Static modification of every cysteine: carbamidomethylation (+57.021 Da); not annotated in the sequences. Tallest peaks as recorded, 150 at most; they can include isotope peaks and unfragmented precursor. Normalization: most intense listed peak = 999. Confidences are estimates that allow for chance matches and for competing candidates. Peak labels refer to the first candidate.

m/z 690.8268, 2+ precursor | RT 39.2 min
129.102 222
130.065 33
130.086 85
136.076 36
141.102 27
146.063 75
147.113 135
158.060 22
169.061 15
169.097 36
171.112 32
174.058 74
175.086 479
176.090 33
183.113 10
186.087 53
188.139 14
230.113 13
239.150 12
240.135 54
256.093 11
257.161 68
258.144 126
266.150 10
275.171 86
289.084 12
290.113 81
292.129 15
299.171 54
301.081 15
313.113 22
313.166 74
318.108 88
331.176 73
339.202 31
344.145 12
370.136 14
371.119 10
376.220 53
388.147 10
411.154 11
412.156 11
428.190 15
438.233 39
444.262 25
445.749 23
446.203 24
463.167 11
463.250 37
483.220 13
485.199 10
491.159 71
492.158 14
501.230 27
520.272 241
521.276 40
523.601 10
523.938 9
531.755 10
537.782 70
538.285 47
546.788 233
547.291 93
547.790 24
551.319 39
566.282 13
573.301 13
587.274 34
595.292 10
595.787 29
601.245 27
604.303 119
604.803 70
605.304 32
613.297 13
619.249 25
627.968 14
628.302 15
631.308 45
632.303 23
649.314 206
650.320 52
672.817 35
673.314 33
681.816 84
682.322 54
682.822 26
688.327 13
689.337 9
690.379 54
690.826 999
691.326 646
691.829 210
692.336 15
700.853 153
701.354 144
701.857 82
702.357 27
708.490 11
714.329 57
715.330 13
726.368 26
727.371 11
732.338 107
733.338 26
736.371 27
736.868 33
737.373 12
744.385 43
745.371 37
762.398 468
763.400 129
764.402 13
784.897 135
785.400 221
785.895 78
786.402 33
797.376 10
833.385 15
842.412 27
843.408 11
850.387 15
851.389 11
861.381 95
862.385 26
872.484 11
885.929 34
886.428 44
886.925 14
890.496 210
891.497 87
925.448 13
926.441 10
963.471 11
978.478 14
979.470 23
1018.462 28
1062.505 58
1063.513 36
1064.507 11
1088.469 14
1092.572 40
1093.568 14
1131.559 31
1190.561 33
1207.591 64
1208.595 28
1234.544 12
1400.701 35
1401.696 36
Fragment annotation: 147.11 (y1 +K); 275.17 (y2 +Q); 376.22 (y3 +T); 463.25 (y4 +S); 520.27 (y5 +G); 649.31 (y6 +E); 762.40 (y7 +L); 890.50 (y8 +K); 445.75 (y8++); 1092.57 (y9 +W(ox)); 546.79 (y9++); 1207.59 (y10 +D); 604.30 (y10++); 174.06 (b1 +(ac)-M); 289.08 (b2 +D); 491.16 (b3 +W(ox)); 619.25 (b4 +K); 732.34 (b5 +L); 861.38 (b6 +E); 1234.54 (b10); 129.10 (y1-H2O); 130.09 (y1-NH3); 257.16 (y2-H2O); 258.14 (y2-NH3); 631.31 (y6-H2O); 744.39 (y7-H2O); 745.37 (y7-NH3); 872.48 (y8-H2O); 537.78 (y9-H2O++); 1190.56 (y10-NH3); 595.29 (y10-H2O++); 595.79 (y10-NH3++); 601.25 (b4-H2O); 714.33 (b5-H2O); 1088.47 (b9-H2O); 146.06 (a1); 463.17 (a3); 833.39 (a6); 681.82 (precursor-H2O++); 690.83 (precursor++); 230.11 (internal TQ); 290.11 (internal DW(ox)-CO); 318.11 (internal DW(ox)); 331.18 (internal W(ox)K); 444.26 (internal W(ox)KL); 446.20 (internal DW(ox)K); 573.30 (internal W(ox)KLE); 492.16 (b3 isotope); 521.28 (y5 isotope); 538.29 (y9-H2O++ isotope); 547.29 (y9++ isotope); 547.79 (y9++ 2nd isotope); 604.80 (y10++ isotope); 605.30 (y10++ 2nd isotope); 650.32 (y6 isotope); 682.32 (precursor-H2O++ isotope); 682.82 (precursor-H2O++ 2nd isotope); 691.33 (precursor++ isotope); 691.83 (precursor++ 2nd isotope); 692.34 (precursor++ 3rd isotope); 715.33 (b5-H2O isotope); 733.34 (b5 isotope); 763.40 (y7 isotope); 764.40 (y7 2nd isotope); 862.39 (b6 isotope); 891.50 (y8 isotope); 1093.57 (y9 isotope); 1208.60 (y10 isotope)
Likeliest peptide: (ac)-MDW(ox)KLEGSTQK
Estimated probability: 99%
Lower-ranked matches: nothing close
Modified residues: acetylation on the N-terminus and oxidation on W3
Chemical formula: C59H93N15O21S
Monoisotopic mass: 1379.6391 Da
Share of listed intensity explained: 68%
Protein's organism: Homo sapiens
Measured neutral mass: 1379.639 Da
Order not shown by the fragments: none

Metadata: In terms of species, the sample is from Homo sapiens. Digestion enzyme: trypsin. Note that fragmentation was by HCD.